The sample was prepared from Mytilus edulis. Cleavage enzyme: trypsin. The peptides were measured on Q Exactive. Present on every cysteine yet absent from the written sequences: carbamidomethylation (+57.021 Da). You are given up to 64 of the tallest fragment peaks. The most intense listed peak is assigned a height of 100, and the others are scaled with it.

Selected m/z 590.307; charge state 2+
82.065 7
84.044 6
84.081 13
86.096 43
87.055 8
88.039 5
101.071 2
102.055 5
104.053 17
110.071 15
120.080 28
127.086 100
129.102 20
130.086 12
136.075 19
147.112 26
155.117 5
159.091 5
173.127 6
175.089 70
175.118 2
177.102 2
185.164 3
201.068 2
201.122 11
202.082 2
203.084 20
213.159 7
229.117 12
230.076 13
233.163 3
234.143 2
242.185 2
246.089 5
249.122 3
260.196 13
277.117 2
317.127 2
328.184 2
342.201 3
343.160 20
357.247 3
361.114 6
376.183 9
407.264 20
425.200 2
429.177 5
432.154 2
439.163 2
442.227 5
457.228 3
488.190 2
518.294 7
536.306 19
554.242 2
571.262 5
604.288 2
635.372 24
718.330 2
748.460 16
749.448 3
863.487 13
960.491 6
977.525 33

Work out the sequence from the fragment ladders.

Precursor m/z 590.307 at 2+ works out to 1178.599 Da neutral mass.

From the C-terminus, the y series, with water plus one proton (19.018) as its origin:
y1 147.112: +128.094 = K
y2 260.196: +113.084 = L/I
y3 407.264: +147.068 = F
y4 536.306: +129.042 = E
y5 635.372: +99.066 = V
y6 748.460: +113.088 = L/I
y7 863.487: +115.027 = D
y8 977.525: +114.038 = N
Gap from the last y ion to MH+: 202.08 = tentatively A + M, or T + T, order unknown

The b ions, taken from the N-terminus, build up from a proton (1.007):
b2 203.084: +202.077 = tentatively A + M, or D + S, or T + T, order unknown
b3 317.127: +114.043 = N
b4 432.154: +115.027 = D

Reading, N- to C-terminus: [gap 202.077]NDLVEFLK (unresolved stretches are given as masses). Read L as L or I.

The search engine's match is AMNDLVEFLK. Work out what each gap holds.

AM accounts for the 202.077 gap (calc. 202.078).
Calculated mass 1178.601 Da; observed 1178.599 Da.

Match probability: 99%
Explained peaks:
ion	m/z
immonium E-H2O	84.044
immonium K-NH3	84.081
immonium L/I	86.096
immonium N	87.055
immonium D	88.039
immonium E	102.055
immonium M	104.053
immonium F	120.080
y1-H2O	129.102
y1-NH3	130.086
y1	147.112
a2	175.089
internal LV-CO	185.164
internal DL-CO	201.122
internal ND-CO	202.082
b2	203.084
internal LV	213.159
internal DL	229.117
internal ND	230.076
y2-H2O	242.185
internal MN	246.089
internal EF-CO	249.122
y2	260.196
internal EF	277.117
b3	317.127
internal DLV	328.184
internal LVE	342.201
internal NDL	343.160
internal MND	361.114
internal VEF	376.183
y3	407.264
b4	432.154
internal NDLV	442.227
internal DLVE	457.228
y4-H2O	518.294
y4	536.306
y5	635.372
y6	748.460
y7	863.487
y8-NH3	960.491
y8	977.525